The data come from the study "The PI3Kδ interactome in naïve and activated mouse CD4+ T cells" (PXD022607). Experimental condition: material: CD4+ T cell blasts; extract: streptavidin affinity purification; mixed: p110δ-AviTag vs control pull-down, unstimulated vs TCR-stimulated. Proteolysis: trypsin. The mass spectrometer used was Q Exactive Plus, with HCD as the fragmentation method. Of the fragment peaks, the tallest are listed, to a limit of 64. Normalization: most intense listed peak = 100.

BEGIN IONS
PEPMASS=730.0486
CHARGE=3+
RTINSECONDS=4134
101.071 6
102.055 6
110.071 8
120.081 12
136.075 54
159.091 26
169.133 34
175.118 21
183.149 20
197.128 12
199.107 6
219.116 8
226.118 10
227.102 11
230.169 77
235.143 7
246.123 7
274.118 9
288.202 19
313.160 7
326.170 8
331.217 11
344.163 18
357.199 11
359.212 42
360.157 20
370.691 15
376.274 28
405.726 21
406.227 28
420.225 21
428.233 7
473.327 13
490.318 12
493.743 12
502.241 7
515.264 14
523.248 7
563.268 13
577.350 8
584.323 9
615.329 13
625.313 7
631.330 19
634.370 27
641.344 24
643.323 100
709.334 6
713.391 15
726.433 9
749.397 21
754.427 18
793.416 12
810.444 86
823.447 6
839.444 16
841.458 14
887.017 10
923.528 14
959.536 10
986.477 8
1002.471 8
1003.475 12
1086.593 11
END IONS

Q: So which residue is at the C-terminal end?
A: K, lysine.

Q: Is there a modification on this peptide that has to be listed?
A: Yes; a TMT 6/10/11-plex tag on the N-terminus and a TMT 6/10/11-plex tag on K16.

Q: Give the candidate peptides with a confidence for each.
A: [TMT6plex]-EPQGISWDSPLDGSNK[TMT6plex] (confident)

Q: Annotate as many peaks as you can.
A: imm. Q at 101.07, imm. E at 102.06, imm. W at 159.09, whole tag at 230.17, int(PLD) at 326.17, a1 at 331.22, b1 at 359.21, y1 at 376.27, y2 at 490.32, y3 at 577.35, b3 at 584.32, y4 at 634.37, b4 at 641.34, y11-NH3++ at 709.33, a5 at 726.43, y5 at 749.40, b5 at 754.43, b6-H2O at 823.45, b6 at 841.46, y7 at 959.54

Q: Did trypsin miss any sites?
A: None present.